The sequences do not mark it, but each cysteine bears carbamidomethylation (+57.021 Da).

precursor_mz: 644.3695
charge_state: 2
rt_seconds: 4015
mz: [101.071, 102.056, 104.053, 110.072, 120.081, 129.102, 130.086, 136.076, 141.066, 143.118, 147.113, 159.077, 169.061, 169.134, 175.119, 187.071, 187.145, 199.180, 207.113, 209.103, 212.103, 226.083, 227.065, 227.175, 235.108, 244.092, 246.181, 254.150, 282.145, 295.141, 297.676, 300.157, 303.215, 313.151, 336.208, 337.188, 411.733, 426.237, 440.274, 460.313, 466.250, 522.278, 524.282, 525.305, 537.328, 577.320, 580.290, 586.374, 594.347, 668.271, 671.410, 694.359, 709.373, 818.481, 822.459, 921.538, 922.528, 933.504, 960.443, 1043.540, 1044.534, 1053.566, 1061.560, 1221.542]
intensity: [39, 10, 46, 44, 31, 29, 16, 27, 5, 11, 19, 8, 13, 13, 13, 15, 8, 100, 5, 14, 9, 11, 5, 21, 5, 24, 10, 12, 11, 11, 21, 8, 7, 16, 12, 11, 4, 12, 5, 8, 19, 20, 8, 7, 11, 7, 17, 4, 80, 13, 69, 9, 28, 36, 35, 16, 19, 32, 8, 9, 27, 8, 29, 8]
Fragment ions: 101.071 [imm Q], 120.081 [imm F], 129.102 [y1-H2O], 130.086 [y1-NH3], 147.113 [y1], 199.180 [a2], 227.175 [b2], 246.181 [y2], 295.141 [int(PNT-H2O)], 313.151 [int(PNT)], 336.208 [y6++], 426.237 [int(PNTI)], 460.313 [y4], 522.278 [y9-H2O++], 525.305 [int(PNTIV)], 671.410 [y6], 818.481 [y7], 933.504 [y8], 1044.534 [y9-NH3], 1061.560 [y9]
Leading candidate: LIQDFPNTIVK (prob. 99%)
Modified residues: none; Monoisotopic mass: 1286.7234 Da; Error: +0.8 ppm; Explained intensity: 45%; Source protein: Arginine--tRNA ligase (argS, A0AAX1K168); Protein positions: 488-498; Protein's organism: Streptococcus mutans; Observed mass: 1286.724 Da; Order taken from the database: P6-N7, T8-I9
Further peaks fit a co-eluting peptide: EGLMTTIHAYTGDQMVLDGPHRK, charge 4, m/z 643.32; its peaks: 187.071 [b2], 300.157 [b3], 303.215 [y2], 440.274 [y3], 537.328 [y4], 594.347 [y5], 709.373 [y6], 822.459 [y7]

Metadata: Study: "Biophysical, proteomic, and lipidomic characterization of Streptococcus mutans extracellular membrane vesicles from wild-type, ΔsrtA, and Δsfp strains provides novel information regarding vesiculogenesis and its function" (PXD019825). Species sampled: Streptococcus mutans serotype C. Experimental condition: material: cytoplasmic membrane; medium: Terleckyj defined medium; genotype: sfp deletion. Enzymatic digestion was performed using trypsin. Run on Q Exactive HF.